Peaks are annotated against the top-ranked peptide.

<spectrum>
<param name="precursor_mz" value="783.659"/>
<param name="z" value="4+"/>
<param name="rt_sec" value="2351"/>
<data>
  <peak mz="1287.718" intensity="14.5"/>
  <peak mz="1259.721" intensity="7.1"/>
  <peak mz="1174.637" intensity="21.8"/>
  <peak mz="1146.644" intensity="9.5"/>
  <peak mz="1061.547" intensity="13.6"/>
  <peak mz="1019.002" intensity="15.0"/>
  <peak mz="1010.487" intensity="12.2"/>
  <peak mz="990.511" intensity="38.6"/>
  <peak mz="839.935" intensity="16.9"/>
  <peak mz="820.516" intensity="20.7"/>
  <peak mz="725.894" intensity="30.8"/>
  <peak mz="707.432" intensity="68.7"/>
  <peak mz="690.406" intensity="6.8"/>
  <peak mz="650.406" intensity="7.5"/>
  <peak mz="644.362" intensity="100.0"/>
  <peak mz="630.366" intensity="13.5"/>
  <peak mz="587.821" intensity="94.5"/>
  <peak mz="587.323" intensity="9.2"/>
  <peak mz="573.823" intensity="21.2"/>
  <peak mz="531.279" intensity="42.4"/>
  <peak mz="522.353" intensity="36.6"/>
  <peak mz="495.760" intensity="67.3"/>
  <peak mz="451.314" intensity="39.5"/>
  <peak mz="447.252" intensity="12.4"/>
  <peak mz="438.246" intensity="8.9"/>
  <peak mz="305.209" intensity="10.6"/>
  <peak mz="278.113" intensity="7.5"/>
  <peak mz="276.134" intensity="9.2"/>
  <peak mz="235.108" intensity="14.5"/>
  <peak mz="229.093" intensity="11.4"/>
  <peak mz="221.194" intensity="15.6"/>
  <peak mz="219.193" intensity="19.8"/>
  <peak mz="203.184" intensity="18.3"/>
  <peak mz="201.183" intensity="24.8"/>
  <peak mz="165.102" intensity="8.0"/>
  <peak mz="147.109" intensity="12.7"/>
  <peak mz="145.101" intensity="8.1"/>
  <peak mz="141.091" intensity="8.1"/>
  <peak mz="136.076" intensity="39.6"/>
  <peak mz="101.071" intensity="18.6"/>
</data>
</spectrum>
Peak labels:
  451.314 y1
  522.353 y2
  650.406 y3
  707.432 y4
  820.516 y5
  438.246 b5^2+
  990.511 b6
  495.760 b6^2+
  1061.547 b7
  531.279 b7^2+
  1174.637 b8
  587.821 b8^2+
  1287.718 b9
  644.362 b9^2+
  725.894 b10^2+
  839.935 b12^2+
  690.406 y4-NH3
  1010.487 b15-NH3^2+
  1146.644 a8
  1259.721 a9
  229.093 int(NN)
  276.134 int(FQ)
  278.113 int(YN)
  101.071 Q immonium
  136.076 Y immonium
  305.209 cleaved tag
Plausible peptides: {"[iTRAQ8plex]-TSRPEN[Deamidated]AIIYNNNEDFQIGQAK[iTRAQ8plex]": "98%"}
Modified residues: an iTRAQ 8-plex tag on the N-terminus, deamidation on N6 and an iTRAQ 8-plex tag on K22; Chemical formula: C122[13C]14H215N37[15N]2O45; Explained intensity: 79%; Backbone bonds with an ion: 12 of 21; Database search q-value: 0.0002; Protein match: Transketolase (TKT, A0A8C2SJN3); Residues the ladder does not order: T1-E5, N13-Q17

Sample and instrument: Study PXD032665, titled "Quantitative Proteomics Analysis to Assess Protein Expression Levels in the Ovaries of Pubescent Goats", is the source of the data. The sample analysed here came from Capra hircus. Experimental condition: strain: Anhui white goat; material: ovary; itraq mix: prepubertal and pubertal ovaries. Digest: trypsin. MS instrument: Q Exactive HF.